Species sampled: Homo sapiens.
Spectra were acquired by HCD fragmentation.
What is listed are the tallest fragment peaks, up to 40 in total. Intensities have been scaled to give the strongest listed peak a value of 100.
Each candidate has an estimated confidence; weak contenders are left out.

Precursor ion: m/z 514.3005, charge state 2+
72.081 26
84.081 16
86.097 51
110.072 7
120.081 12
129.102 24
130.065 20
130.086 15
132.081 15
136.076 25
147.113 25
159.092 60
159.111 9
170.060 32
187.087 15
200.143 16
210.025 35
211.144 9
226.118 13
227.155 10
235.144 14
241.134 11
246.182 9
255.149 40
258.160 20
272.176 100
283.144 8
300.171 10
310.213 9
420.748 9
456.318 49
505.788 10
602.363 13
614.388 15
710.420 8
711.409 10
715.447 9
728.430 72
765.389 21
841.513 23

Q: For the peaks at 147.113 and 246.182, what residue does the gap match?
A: The difference is 99.069, which corresponds to valine (V), residue mass 99.068.

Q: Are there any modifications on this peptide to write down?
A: No, none to report.

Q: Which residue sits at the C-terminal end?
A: Lysine, written K.

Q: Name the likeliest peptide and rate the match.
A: WINGTPLVK
How sure: 99%

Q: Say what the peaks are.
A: 272.18: a2; 728.43: y7; 159.09: immonium W; 86.10: immonium L/I; 456.32: y4; 72.08: immonium V; 147.11: y1; 129.10: y1-H2O; 841.51: y8; 765.39: b7-NH3; 84.08: immonium K-NH3; 614.39: y6; 130.09: y1-NH3; 505.79: parent-NH3^2+; 300.17: b2; 711.41: y7-NH3; 310.21: int(PLV); 246.18: y2; 211.14: int(PL); 710.42: y7-H2O

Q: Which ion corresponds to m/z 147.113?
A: What appears at m/z 147.113 is y1, namely the last residue (K), charge 1+.

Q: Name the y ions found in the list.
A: y1, y2, y4, y6, y7 and y8.

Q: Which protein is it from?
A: Serum amyloid P-component (APCS, P02743), residues 127 to 135.